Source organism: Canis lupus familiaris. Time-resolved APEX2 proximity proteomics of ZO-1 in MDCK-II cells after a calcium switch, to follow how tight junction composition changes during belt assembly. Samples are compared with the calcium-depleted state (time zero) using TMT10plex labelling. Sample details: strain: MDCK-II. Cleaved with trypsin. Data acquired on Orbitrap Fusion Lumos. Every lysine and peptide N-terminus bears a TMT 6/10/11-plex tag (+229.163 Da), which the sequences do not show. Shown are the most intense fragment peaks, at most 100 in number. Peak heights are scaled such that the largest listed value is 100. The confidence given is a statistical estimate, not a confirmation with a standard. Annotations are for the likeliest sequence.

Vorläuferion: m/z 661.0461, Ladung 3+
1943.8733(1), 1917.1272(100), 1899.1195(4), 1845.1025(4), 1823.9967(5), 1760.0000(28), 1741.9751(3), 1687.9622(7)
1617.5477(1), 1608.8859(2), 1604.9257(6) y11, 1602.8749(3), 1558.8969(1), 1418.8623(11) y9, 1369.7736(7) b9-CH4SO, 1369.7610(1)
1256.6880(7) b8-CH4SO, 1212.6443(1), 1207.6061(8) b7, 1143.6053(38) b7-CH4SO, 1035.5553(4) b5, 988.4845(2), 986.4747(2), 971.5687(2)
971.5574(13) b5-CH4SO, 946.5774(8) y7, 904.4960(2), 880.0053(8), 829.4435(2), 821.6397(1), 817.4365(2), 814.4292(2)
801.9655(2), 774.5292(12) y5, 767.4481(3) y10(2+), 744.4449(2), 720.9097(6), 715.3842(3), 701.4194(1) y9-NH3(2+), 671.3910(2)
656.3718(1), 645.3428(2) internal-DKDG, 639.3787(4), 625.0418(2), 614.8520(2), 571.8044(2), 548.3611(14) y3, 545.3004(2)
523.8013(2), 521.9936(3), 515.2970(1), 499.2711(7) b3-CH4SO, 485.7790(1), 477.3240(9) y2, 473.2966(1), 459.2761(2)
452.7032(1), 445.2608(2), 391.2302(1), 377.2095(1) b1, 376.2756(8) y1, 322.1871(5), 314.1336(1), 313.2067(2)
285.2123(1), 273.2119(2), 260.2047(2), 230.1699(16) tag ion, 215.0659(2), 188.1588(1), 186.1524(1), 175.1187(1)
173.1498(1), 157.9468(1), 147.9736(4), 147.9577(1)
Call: M(+15.99)ADKDGDLIATK (very high, 99%)
Calculated mass: 1980.1170 Da
Bonds covered: 8 of 11
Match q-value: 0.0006
Protein match: Calumenin (CALU, A0A8P0P795)
Location: 253-264
Neutral mass: 1980.116 Da
Residues whose order the peaks leave open: K4-D5, G6-D7